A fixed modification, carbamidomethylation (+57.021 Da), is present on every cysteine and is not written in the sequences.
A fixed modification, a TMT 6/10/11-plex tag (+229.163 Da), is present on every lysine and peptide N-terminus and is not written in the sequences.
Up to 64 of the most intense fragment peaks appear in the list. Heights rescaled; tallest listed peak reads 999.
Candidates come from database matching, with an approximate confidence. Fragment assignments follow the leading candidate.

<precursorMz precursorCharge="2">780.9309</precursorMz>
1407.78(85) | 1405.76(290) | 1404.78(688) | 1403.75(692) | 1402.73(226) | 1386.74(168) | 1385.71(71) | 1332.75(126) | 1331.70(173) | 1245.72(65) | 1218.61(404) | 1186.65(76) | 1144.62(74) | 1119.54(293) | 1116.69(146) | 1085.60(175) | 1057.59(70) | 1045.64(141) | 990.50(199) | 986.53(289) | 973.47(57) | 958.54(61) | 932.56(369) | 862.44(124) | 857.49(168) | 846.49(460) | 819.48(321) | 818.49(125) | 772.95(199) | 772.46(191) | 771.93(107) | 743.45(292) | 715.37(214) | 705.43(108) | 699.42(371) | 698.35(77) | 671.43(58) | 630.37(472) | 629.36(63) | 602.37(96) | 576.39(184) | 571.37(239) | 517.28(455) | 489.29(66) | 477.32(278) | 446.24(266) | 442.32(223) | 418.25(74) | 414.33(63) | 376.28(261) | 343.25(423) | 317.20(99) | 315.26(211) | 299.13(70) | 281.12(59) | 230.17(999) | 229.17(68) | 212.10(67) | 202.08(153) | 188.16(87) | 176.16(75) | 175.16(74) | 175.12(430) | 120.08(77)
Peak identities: 175.12 (y1), 715.37 (y6), 862.44 (y7), 990.50 (y8), 1119.54 (y9), 1218.61 (y10), 343.25 (b1), 442.32 (b2), 571.37 (b3), 699.42 (b4), 846.49 (b5), 1057.59 (b7), 1144.62 (b8), 1386.74 (b10), 698.35 (y6-NH3), 973.47 (y8-NH3), 315.26 (a1), 414.33 (a2), 671.43 (a4), 818.49 (a5), 771.93 (prec-H2O++), 281.12 (internal-PNS-H2O), 299.13 (internal-PNS), 120.08 (Imm-F), 230.17 (tag ion)
Best candidate: LVEQFPNSIER - almost certain
Modifications: only the fixed ones
Calculated mass: 1559.8510 Da
Intensity explained: 42%
Cleavages seen: 8 of 10
Observed mass: 1559.847 Da
Likely interfering peptide: SEAILNEVTK/2 at m/z 781.47, with 376.28 (y1), 446.24 (b2), 477.32 (y2), 517.28 (b3), 576.39 (y3), 630.37 (b4), 705.43 (y4), 743.45 (b5), 819.48 (y5), 857.49 (b6), 932.56 (y6), 986.53 (b7), 1045.64 (y7), 1085.60 (b8), 1116.69 (y8), 1186.65 (b9), 1245.72 (y9)

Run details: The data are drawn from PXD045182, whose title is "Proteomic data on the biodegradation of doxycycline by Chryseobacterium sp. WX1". Sample source (organism): Chryseobacterium sp. P567. Sample details: strain: WX1; material: cells; time: 24 h; medium: doxycycline degradation medium. Enzyme used for proteolysis: trypsin. Fragmentation: HCD; instrument: Orbitrap Exploris 480.